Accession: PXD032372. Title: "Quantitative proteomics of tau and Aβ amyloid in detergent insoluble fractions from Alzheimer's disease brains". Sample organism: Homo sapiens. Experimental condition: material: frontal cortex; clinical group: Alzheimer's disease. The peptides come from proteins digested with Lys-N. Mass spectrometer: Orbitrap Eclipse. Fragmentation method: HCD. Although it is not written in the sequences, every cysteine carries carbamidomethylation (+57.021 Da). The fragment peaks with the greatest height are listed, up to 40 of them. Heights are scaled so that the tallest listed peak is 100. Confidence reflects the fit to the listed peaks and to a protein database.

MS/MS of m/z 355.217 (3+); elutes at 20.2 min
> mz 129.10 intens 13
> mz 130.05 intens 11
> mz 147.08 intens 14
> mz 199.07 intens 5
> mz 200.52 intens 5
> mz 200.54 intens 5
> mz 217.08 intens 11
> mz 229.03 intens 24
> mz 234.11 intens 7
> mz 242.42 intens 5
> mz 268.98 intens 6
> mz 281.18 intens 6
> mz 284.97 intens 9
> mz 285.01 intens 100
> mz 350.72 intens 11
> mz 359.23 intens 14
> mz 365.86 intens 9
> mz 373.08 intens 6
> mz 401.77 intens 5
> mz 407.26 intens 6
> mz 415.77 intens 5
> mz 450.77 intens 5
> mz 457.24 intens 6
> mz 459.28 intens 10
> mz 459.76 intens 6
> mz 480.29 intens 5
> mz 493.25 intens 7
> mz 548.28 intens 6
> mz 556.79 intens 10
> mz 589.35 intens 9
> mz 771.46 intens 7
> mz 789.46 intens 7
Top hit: KPVRVHLSQ
Est. probability: 0.90
Mods: none; Theoretical neutral mass: 1062.6298 Da; Share of listed intensity explained: 27%; Bonds covered: 3 of 8
Labelled peaks:
* 147.08 = y1 +Q
* 234.11 = y2 +S
* 359.23 = b6^2
* 415.77 = b7^2 +L
* 130.05 = y1-NH3
* 217.08 = y2-NH3
* 459.76 = y8-NH3^2
* 350.72 = b6-NH3^2
* 407.26 = b7-NH3^2
* 589.35 = int PVRVH